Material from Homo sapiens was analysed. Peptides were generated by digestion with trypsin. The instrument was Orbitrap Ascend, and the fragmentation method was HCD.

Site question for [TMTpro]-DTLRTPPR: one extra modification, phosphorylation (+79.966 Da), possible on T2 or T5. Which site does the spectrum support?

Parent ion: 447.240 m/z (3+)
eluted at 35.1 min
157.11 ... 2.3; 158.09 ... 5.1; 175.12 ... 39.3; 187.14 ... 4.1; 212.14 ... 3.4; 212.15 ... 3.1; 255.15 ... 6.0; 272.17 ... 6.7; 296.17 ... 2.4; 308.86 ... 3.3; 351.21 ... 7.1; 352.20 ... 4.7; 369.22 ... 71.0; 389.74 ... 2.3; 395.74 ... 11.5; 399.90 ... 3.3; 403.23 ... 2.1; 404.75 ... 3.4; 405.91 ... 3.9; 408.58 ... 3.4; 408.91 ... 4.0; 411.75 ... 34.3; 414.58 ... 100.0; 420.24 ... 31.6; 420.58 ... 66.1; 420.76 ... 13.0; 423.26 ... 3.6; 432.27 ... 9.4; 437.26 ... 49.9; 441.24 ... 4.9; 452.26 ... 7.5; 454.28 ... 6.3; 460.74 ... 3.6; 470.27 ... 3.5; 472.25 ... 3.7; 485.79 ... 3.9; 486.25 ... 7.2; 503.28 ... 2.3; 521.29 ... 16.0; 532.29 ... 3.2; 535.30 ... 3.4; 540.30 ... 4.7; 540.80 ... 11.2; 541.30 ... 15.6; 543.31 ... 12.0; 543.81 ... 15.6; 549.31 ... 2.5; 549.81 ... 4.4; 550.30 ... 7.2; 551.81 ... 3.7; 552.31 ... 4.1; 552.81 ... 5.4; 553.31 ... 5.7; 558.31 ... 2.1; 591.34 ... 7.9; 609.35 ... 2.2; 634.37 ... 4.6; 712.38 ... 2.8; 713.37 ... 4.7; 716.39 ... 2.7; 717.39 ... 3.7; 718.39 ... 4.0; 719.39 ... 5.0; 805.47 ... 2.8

Modification at T5 explains b4++ at 395.74, b2 at 521.29 and b3 at 634.37; modification at T2 does not. Modified at T5: [TMTpro]-DTLRT[Phospho]PPR.

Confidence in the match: 0.99
Assignments: {"y1-H2O": 157.11, "y1-NH3": 158.09, "y1": 175.12, "y2-NH3": 255.15, "y2": 272.17, "y3-H2O": 351.21, "y3-NH3": 352.20, "y3": 369.22, "b4++": 395.74, "y7-H3PO4++": 411.75, "p-H3PO4+++": 414.58, "b1": 420.24, "b5-H3PO4++": 437.26, "p-H2O+++": 441.24, "y4-H3PO4": 452.26, "y7++": 460.74, "b6-H3PO4++": 485.79, "b5++": 486.25, "b2-H2O": 503.28, "b2": 521.29, "b3": 634.37}